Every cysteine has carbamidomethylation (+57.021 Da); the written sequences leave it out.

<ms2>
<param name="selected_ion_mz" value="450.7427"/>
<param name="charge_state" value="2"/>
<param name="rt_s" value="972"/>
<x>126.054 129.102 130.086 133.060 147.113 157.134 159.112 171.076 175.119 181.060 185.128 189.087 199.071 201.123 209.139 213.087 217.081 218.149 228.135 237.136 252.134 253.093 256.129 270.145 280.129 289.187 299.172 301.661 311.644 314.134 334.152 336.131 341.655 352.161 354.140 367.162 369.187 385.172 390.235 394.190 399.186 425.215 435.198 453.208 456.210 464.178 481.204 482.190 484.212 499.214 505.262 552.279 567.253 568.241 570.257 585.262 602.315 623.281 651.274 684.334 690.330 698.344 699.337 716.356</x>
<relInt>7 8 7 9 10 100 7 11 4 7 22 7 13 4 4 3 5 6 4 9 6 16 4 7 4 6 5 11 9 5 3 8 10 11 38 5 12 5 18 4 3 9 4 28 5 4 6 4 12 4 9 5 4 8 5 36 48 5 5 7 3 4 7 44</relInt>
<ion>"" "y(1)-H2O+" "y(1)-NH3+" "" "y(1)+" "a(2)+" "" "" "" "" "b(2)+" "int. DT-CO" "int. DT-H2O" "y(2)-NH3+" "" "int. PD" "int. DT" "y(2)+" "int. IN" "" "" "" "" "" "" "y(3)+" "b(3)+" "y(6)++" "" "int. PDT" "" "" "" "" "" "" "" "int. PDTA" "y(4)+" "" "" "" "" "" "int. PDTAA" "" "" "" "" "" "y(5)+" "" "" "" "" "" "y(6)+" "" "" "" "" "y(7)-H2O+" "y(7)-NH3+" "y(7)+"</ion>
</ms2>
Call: AINPDTAAK [very strong, 99%]
Modifications: none; Chemical formula: C38H65N11O14; Monoisotopic mass: 899.4712 Da; Precursor mass error: -0.4 ppm; Explained intensity: 51%; Observed mass: 899.471 Da; Stretches of unproven order: A1-I2

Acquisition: The sample was digested using trypsin. Fragmentation: HCD; instrument: Q Exactive HF.